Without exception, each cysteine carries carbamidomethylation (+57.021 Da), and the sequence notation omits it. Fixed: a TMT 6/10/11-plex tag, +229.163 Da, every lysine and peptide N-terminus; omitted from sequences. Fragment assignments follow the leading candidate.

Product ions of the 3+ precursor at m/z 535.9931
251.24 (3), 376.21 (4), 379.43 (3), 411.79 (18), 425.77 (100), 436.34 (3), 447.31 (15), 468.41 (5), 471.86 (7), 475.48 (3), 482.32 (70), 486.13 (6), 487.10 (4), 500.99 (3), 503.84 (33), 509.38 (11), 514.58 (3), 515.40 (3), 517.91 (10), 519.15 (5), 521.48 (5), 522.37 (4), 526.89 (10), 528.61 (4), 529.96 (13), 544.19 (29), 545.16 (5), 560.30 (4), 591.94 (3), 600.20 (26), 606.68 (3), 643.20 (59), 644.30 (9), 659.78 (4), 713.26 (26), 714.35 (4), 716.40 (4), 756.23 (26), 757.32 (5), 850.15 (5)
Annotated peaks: 425.77 b5(2+) | 482.32 b6(2+) | 643.20 y6 | 503.84 y9(2+) | 544.19 y5 | 713.26 b4 | 600.20 b3 | 756.23 y7 | 447.31 y8(2+) | 529.96 prec-H2O(3+) | 644.30 y6 iso1 | 757.32 y7 iso1 | 545.16 y5 iso1 | 659.78 b10(2+) | 560.30 b8(2+) | 714.35 b4 iso1 | 716.40 b11(2+)
Candidate: LQELHIVGAQLR, probability 99%
Formula: C69[13C]4H125N20[15N]O19
Error: +0.6 ppm
Intensity explained: 78%
Protein: Leucine-rich repeat and immunoglobulin-like domain-containing nogo receptor-interacting protein 2 (Lingo2, Q3URE9)
Protein positions: 299-310
Protein's organism: Mus musculus
Order not shown by the fragments: L1-E3, A9-Q10

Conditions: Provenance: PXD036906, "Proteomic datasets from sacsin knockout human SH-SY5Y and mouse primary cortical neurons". This sample is of Mus musculus origin. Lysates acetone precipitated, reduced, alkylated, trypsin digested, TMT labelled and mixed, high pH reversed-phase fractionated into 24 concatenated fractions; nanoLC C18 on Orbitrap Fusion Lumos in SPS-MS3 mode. Proteolysis was carried out with trypsin. Fragmentation used: CID. Fragments were measured at unit resolution, so match them within 0.5 m/z.